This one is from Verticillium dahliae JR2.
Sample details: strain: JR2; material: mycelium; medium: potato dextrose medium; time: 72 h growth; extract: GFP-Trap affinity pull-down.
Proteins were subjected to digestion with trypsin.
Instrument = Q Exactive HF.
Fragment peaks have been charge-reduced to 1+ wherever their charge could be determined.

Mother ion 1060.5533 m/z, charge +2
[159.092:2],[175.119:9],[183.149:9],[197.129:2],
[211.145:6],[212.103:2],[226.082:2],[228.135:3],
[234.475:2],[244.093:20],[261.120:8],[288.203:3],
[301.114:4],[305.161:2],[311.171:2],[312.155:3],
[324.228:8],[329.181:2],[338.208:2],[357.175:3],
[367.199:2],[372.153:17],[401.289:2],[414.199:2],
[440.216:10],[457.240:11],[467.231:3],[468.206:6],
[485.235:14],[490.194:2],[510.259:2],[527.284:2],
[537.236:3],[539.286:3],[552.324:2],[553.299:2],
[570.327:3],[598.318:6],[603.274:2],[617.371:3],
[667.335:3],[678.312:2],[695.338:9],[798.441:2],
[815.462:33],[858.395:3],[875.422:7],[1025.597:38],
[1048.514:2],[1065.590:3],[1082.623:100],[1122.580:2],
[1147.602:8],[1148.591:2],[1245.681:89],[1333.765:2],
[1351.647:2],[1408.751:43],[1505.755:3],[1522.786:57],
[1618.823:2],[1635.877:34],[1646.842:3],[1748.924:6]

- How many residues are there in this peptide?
  Residue count: 19.

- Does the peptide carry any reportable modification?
  No, nothing to report.

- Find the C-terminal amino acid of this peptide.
  R = arginine.

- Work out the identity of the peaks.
  y1+ = 175.119, internal-PL-CO = 183.149, internal-PL = 211.145, b3-H2O+ = 226.082, internal-LN = 228.135, b3+ = 244.093, y2+ = 288.203, internal-GDQ = 301.114, internal-DQI = 357.175, b4+ = 372.153, y3+ = 401.289, internal-GDQI = 414.199, a5+ = 457.240, b5-H2O+ = 467.231, b5-NH3+ = 468.206, b5+ = 485.235, a6+ = 570.327, b6+ = 598.318, y5+ = 617.371, b7-NH3+ = 695.338, y7-NH3+ = 798.441, y7+ = 815.462, b8-NH3+ = 858.395, b8+ = 875.422, y9+ = 1025.597, y10-NH3+ = 1065.590, y10+ = 1082.623, y11+ = 1245.681, y12+ = 1408.751, y13-NH3+ = 1505.755, y13+ = 1522.786, y14-NH3+ = 1618.823, y14+ = 1635.877

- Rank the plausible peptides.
  AGDQILNYYGPLPTSELLR (0.99)